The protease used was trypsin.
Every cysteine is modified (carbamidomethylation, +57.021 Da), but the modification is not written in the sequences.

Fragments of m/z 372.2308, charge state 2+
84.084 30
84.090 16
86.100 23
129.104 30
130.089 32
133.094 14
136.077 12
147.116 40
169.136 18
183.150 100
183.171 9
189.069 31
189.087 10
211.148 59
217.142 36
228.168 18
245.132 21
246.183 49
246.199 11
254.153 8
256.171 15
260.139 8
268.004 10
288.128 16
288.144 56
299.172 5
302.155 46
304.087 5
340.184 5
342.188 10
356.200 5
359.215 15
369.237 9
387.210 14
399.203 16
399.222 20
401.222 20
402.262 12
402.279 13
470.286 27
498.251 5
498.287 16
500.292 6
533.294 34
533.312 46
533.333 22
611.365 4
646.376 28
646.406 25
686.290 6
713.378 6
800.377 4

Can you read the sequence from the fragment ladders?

Given a precursor m/z of 372.2308 and a charge of 2+, the neutral mass equals 742.447 Da.

y ions, from the C-terminus, starting at water plus a proton (19.018):
y1 147.116: +128.098 = K
y2 246.183: +99.067 = V
y? 402.279: +156.096 = maybe R, or G + V; order not shown
y? 533.312: +131.033 = M
y? 646.406: +113.094 = L/I
Delta mass, final y ion to intact peptide (MH+): 97.05 = P

b ions: N-terminus first, starting mass one proton (1.007):
b2 211.148: +210.141 = maybe L/I + P; order not shown
b3 342.188: +131.040 = M
b4 399.203: +57.015 = G
b5 498.287: +99.084 = V
The last b ion falls 227.16 short of MH+ minus water, which corresponds to maybe A + R, or K + V; order not shown

Matched peptide: PLMGVVK. Calculated mass: 742.441 Da. The steps do not tell L from I, so the letters chosen there are not shown by the ladders.

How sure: very strong
Peaks accounted for: 86.100 = imm. L/I, 129.104 = y1-18, 130.089 = y1-17, 147.116 = y1, 183.150 = a2, 211.148 = b2, 246.183 = y2, 256.171 = internal GVV, 302.155 = internal LMG, 342.188 = b3, 387.210 = internal MGVV, 399.203 = b4, 402.279 = y4, 470.286 = a5, 498.287 = b5, 533.312 = y5, 646.406 = y6